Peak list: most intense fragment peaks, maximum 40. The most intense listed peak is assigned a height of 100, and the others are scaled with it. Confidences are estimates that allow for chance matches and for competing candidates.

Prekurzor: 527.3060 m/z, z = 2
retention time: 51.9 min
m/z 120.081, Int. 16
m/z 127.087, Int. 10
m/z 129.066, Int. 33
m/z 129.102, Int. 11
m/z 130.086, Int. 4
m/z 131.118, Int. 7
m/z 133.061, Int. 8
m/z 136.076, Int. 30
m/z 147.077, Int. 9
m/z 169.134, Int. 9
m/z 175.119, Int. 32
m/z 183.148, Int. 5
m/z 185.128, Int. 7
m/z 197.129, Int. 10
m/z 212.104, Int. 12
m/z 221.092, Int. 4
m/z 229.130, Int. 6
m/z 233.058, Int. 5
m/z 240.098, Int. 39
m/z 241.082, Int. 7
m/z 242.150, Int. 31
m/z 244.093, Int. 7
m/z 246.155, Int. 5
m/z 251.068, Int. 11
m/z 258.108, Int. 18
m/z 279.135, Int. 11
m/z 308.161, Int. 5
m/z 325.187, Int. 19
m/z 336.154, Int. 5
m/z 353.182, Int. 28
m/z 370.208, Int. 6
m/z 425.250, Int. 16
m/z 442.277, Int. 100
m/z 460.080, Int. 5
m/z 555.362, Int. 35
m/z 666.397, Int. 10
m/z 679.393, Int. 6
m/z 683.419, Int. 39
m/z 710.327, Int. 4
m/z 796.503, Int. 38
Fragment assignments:
- int(PV-CO), 169.134
- y1, 175.119
- int(PV), 197.129
- y2-NH3, 229.130
- b2-H2O, 240.098
- b2-NH3, 241.082
- int(QL), 242.150
- y2, 246.155
- b2, 258.108
- b3-H2O, 353.182
- int(QLQ), 370.208
- y4-NH3, 425.250
- y4, 442.277
- y5, 555.362
- y6-NH3, 666.397
- y6, 683.419
- y7, 796.503
Peptide call: EQLQIPVAR (near certain, 99%)
Modifications: none
Elemental formula: C46H80N14O14
Calculated monoisotopic mass: 1052.5978 Da
Precursor error: -0.4 ppm
Intensity explained: 65%
Cleavages seen: 6 of 8
Measured neutral mass: 1052.597 Da
Stretches of unproven order: E1-Q2, P6-V7

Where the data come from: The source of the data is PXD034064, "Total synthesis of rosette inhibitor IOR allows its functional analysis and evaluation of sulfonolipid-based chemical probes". Peptides were generated by digestion with trypsin.